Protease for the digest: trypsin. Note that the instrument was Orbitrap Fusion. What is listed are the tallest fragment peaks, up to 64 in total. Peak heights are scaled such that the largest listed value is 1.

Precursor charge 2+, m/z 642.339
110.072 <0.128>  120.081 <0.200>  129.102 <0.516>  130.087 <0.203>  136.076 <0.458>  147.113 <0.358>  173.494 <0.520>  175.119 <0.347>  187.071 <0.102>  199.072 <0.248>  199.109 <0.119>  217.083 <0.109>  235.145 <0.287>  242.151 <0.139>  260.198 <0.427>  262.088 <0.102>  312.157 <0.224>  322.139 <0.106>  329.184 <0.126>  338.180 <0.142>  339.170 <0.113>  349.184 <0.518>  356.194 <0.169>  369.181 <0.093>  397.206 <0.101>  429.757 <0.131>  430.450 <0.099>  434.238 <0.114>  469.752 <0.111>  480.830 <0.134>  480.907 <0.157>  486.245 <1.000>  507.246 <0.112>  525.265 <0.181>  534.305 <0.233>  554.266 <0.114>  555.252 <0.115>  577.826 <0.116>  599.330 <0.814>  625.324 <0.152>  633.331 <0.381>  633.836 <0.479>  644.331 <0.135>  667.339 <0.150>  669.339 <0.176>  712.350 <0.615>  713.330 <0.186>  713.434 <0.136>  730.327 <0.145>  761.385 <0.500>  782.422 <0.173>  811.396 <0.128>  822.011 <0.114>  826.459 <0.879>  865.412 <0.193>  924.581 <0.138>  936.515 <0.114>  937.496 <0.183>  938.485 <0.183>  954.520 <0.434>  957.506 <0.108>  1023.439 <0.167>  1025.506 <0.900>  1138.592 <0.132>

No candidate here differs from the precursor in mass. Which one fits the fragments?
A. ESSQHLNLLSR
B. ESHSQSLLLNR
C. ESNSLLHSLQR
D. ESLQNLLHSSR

Result: D, ESLQNLLHSSR.

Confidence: 99%
Ion assignments:
110.072: Imm-H
175.119: y(1)
199.072: b(2)-H2O
217.083: b(2)
312.157: b(3)-H2O
329.184: internal SLQ
349.184: y(3)
356.194: internal LQN
486.245: y(4)
534.305: y(9)++
554.266: b(5)-H2O
577.826: y(10)++
599.330: y(5)
633.331: p-H2O++
633.836: p-NH3++
667.339: b(6)-H2O
826.459: y(7)
936.515: y(8)-H2O
937.496: y(8)-NH3
954.520: y(8)